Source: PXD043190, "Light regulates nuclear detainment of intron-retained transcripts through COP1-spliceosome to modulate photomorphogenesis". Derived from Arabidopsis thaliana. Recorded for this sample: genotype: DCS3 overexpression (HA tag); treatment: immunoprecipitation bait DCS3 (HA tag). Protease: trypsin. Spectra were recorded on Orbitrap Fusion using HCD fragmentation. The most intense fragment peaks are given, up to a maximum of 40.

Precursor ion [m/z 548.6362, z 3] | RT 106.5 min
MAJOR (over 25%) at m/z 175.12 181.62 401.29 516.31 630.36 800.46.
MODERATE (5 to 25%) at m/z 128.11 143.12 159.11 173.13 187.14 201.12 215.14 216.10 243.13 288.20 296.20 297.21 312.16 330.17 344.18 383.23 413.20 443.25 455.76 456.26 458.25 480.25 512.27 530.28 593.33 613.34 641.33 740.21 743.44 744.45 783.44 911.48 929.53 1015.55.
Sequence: VTLESVSQGLNDLIR
Reliability: 99%
Formula: C70H122N20O25; Theoretical neutral mass: 1642.8890 Da; Mass error: -1.4 ppm; Intensity explained: 80%; Cleavages seen: 11 of 14
Peak assignments:
- y1, 175.12
- y2, 288.20
- y3, 401.29
- y4, 516.31
- y5, 630.36
- y6, 743.44
- y7, 800.46
- y9, 1015.55
- b2, 201.12
- b4, 443.25
- b5, 530.28
- y5-NH3, 613.34
- y7-NH3, 783.44
- y8-NH3, 911.48
- y8-H2O 2+, 455.76
- y8-NH3 2+, 456.26
- b3-H2O, 296.20
- b5-H2O, 512.27
- a2, 173.13
- internal TL-CO, 187.14
- internal TL, 215.14
- internal SQ, 216.10
- internal LE, 243.13
- internal LES-H2O, 312.16
- internal LES, 330.17
- internal TLE, 344.18